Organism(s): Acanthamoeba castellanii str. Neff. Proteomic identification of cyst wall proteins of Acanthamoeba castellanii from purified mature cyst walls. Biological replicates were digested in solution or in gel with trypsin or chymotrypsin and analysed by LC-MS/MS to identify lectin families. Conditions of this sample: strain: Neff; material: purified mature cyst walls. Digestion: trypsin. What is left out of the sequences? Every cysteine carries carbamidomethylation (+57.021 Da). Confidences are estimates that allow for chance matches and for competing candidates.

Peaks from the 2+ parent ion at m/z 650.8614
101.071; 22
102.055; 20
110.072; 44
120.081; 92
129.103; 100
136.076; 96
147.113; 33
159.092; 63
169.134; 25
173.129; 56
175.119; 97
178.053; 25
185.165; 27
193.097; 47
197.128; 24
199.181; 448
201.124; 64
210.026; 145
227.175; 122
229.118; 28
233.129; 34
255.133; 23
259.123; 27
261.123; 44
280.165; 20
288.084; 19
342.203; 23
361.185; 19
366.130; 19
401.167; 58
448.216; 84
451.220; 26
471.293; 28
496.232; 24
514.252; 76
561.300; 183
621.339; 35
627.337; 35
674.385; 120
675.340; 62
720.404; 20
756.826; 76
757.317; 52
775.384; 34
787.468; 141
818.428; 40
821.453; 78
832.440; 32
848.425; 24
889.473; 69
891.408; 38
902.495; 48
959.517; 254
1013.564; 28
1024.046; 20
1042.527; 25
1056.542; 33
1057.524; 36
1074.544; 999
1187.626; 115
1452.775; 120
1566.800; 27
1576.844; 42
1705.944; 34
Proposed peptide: IIDGDLILSGER (prob. 99%)
Modifications: none | Chemical formula: C56H97N15O20 | Calculated monoisotopic mass: 1299.7034 Da | Precursor error: +3.7 ppm | Cleavages seen: 10 of 11 | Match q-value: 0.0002 | Source protein: Hsp20/alpha crystallin superfamily protein (ACA1_356760, L8HHZ5) | Position in protein: 107-118 | Species: Acanthamoeba castellanii
Identified fragments:
y1 +R 175.119
y3 +GE 361.185
y4 +S 448.216
y5 +L 561.300
y6 +I 674.385
y7 +L 787.468
y8 +D 902.495
y9 +G 959.517
y10 +D 1074.544
y11 +I 1187.626
b2 +II 227.175
b3 +D 342.203
b5 +GD 514.252
b6 +L 627.337
y10-H2O 1056.542
y10-NH3 1057.524
a2 199.181
internal LS-CO 173.129
internal LS 201.124
internal ID 229.118
internal DGD 288.084
internal IDGD 401.167
E immonium 102.055